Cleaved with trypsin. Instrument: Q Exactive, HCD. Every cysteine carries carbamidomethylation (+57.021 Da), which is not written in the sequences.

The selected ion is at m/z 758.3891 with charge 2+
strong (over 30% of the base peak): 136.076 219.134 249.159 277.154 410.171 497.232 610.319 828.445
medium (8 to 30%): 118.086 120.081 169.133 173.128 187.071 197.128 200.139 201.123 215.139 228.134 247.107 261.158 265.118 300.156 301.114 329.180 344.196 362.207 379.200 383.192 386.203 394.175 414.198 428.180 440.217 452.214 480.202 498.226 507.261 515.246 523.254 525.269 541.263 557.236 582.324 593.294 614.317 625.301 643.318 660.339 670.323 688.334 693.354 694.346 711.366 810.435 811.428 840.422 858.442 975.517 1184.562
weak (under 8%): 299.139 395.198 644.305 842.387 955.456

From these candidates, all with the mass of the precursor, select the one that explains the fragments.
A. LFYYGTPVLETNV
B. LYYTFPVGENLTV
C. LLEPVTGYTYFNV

Answer: B (LYYTFPVGENLTV). b and y ion matches: 3 for A, 9 for B and 3 for C.

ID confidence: 99%
Identified fragments:
* 118.086 = y1 +V
* 219.134 = y2 +T
* 828.445 = y8
* 975.517 = y9 +F
* 277.154 = b2 +LY
* 440.217 = b3 +Y
* 541.263 = b4 +T
* 688.334 = b5 +F
* 1184.562 = b10
* 201.123 = y2-18
* 614.317 = y6-18
* 810.435 = y8-18
* 523.254 = b4-18
* 670.323 = b5-18
* 249.159 = a2
* 660.339 = a5
* 169.133 = PV-28 internal
* 187.071 = GE internal
* 197.128 = PV internal
* 200.139 = NL-28 internal
* 215.139 = LT internal
* 228.134 = NL internal
* 247.107 = YT-18 internal
* 265.118 = YT internal
* 301.114 = GEN internal
* 329.180 = NLT internal
* 344.196 = FPV internal
* 383.192 = PVGE internal
* 410.171 = YYT-18 internal
* 414.198 = GENL internal
* 428.180 = YYT internal
* 497.232 = PVGEN internal
* 610.319 = PVGENL internal
* 120.081 = imm(F)
* 136.076 = imm(Y)